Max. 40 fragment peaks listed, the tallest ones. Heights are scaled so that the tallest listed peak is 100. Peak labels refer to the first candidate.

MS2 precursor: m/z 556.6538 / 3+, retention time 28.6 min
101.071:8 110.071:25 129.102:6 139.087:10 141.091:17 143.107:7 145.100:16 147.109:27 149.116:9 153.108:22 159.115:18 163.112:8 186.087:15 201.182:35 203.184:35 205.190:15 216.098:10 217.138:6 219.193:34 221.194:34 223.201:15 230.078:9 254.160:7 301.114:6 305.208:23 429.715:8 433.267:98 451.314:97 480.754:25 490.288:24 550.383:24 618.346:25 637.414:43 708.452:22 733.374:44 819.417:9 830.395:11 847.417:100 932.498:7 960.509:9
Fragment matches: {"451.314": "y1 +K(itraq8)", "550.383": "y2 +V", "637.414": "y3 +S", "708.452": "y4 +A", "433.267": "b1 +(itraq8)-Q", "490.288": "b2 +G", "618.346": "b3 +Q", "733.374": "b4 +D", "847.417": "b5 +N", "960.509": "b6 +L", "830.395": "b5-NH3", "819.417": "a5", "932.498": "a6", "186.087": "int(GQ)", "301.114": "int(GQD)", "101.071": "imm Q", "305.208": "whole tag"}
Shortlist:
  (itraq8)-QGQDNLASVK(itraq8), 99%
Mods: an iTRAQ 8-plex tag on the N-terminus and an iTRAQ 8-plex tag on K10; Theoretical neutral mass: 1666.9464 Da; Mass error: -4.1 ppm; Explained intensity: 59%; Bonds covered: 9 of 9; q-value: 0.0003; Residues the ladder does not order: none

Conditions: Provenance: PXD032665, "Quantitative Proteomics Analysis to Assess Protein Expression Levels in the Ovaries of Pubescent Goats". Sample source (organism): Capra hircus. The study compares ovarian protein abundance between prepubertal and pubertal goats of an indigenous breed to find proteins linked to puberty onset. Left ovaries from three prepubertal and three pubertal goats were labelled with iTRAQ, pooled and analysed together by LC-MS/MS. Sample details: strain: Anhui white goat; material: ovary; itraq mix: prepubertal and pubertal ovaries. Enzymatic digestion was performed using trypsin. Instrument: Q Exactive HF.